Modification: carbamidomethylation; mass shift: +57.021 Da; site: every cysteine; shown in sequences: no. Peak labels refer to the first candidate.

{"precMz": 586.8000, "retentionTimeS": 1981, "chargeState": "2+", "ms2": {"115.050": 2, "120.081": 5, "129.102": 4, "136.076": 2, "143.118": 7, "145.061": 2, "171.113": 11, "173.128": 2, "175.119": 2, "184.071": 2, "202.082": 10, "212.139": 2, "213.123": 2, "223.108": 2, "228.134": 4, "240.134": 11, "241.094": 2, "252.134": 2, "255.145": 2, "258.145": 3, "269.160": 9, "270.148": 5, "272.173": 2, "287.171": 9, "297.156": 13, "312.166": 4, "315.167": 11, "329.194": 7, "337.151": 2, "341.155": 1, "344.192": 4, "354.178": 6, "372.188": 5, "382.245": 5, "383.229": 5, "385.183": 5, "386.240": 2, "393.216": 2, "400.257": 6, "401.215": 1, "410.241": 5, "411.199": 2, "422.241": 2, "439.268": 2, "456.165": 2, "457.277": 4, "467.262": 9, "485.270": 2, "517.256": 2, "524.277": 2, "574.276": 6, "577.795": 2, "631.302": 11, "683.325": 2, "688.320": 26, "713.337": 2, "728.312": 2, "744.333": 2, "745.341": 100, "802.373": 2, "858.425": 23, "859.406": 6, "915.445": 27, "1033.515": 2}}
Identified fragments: 115.050 (internal-GG) | 143.118 (internal-LG-CO) | 145.061 (b2) | 171.113 (internal-LG) | 175.119 (y1) | 228.134 (internal-GLG) | 240.134 (b3-H2O) | 255.145 (y2-NH3) | 258.145 (b3) | 272.173 (y2) | 287.171 (a4) | 297.156 (b4-H2O) | 312.166 (y3-NH3) | 315.167 (b4) | 329.194 (y3) | 410.241 (b5-H2O) | 457.277 (a6) | 467.262 (b6-H2O) | 485.270 (b6) | 517.256 (y5) | 524.277 (b7-H2O) | 574.276 (y6) | 577.795 (p-H2O(2+)) | 631.302 (y7) | 688.320 (y8) | 728.312 (y9-NH3) | 745.341 (y9) | 858.425 (y10) | 915.445 (y11)
ID: GSLGLGGGGGMGPR
Match probability: 0.90
Close rivals: none found
Mods: none; Elemental formula: C47H81N17O16S; Monoisotopic mass: 1171.5768 Da; Matched intensity: 72%; Protein match: Ephrin-B3 (EFNB3, Q15768); Position in protein: 273-286; Neutral mass: 1171.585 Da; Residues whose order the peaks leave open: G1-S2, G10-M11

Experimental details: This one is from Homo sapiens. Method used for fragmentation: HCD.